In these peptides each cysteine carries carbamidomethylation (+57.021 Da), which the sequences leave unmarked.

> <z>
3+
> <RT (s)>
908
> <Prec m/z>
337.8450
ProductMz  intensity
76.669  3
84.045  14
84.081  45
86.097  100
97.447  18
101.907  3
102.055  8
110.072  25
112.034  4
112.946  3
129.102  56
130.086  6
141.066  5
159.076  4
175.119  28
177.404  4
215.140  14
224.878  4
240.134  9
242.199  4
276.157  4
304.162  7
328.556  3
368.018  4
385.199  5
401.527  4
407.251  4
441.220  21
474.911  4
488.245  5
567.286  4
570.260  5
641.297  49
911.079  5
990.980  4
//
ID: LEKAEHER (0.99)
PTMs: none
Monoisotopic mass: 1010.5145 Da
Precursor mass error: -1.3 ppm
Bond coverage: 6 of 7
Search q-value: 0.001
Neutral mass: 1010.513 Da
Order not shown by the fragments: L1-E2
Fragment annotation: immonium E-18 = 84.045, immonium K-17 = 84.081, immonium L/I = 86.097, immonium E = 102.055, immonium H = 110.072, y1 = 175.119, a2 = 215.140, y2 = 304.162, y6^2 = 385.199, y3 = 441.220, y4 = 570.260, y5 = 641.297

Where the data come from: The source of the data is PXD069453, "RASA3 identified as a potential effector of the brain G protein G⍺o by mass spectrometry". The origin of the sample is Mus musculus. Experimental condition: material: whole brain lysate immunoprecipitate; treatment: control IgG IP; extract: gel plug in-gel tryptic digest. For digestion, trypsin was used. Fragmentation: HCD; instrument: Q Exactive Plus.